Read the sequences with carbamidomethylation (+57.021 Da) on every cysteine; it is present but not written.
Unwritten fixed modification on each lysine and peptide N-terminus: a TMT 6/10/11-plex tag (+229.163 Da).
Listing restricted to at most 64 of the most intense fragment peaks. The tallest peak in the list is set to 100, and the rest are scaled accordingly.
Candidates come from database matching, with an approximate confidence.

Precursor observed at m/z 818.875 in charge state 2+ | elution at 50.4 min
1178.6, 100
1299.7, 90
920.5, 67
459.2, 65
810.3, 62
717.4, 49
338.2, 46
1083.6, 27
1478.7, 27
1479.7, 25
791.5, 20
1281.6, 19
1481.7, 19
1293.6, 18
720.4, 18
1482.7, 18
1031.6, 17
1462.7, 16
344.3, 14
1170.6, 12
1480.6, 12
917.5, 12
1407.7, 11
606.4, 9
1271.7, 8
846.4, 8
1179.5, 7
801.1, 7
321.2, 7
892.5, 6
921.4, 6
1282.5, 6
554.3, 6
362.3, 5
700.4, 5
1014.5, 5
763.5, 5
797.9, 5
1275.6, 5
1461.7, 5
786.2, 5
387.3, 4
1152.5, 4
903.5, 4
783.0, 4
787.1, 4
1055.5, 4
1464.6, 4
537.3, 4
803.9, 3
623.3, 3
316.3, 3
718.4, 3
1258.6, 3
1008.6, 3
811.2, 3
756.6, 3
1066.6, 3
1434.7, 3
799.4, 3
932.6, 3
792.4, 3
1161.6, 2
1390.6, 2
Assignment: NDFNAEYSEYR (99%)
Chemical formula: C69[13C]4H102N17[15N]O25
Calculated mass: 1635.7368 Da
From protein: RNA polymerase II elongation factor ELL (ELL, P55199)
Protein positions: 527-537
Order not fixed by the main ion series: none
Peak labels: 316.3 a1, 321.2 y2-NH3, 338.2 y2, 344.3 b1, 459.2 b2 or y7^2, 537.3 y4-NH3, 554.3 y4, 606.4 b3, 700.4 y5-NH3, 717.4 y5, 718.4 y5 iso1, 720.4 b4, 763.5 a5, 791.5 b5, 792.4 b5 iso1, 810.3 precursor-H2O^2, 846.4 y6, 892.5 a6, 903.5 b6-NH3, 917.5 y7, 920.5 b6, 921.4 b6 iso1, 1014.5 y8-NH3, 1031.6 y8, 1055.5 a7, 1066.6 b7-NH3, 1083.6 b7, 1152.5 b8-H2O, 1161.6 y9-NH3, 1170.6 b8, 1178.6 y9, 1179.5 y9 iso1, 1271.7 a9, 1275.6 y10-H2O, 1281.6 b9-H2O, 1293.6 y10, 1299.7 b9, 1434.7 a10, 1462.7 b10

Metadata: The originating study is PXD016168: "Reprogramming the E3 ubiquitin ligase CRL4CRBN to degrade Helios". Species sampled: Homo sapiens. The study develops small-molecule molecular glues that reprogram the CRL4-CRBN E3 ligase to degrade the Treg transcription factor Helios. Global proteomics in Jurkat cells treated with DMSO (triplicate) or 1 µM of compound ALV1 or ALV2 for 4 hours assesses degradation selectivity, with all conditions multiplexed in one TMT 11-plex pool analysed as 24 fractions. Experimental condition: run type: fraction series; strain: Jurkat; material: cells; health: T-cell acute lymphoblastic leukemia cell line; time: 4 hours; tmt channels: vehicle (DMSO) x3, ALV1 1 µM, ALV2 1 µM; fraction: 14. The peptides come from proteins digested with trypsin. Tandem mass spectra were obtained on Orbitrap Fusion Lumos by means of CID fragmentation. Fragments were measured at unit resolution, so match them within 0.5 m/z.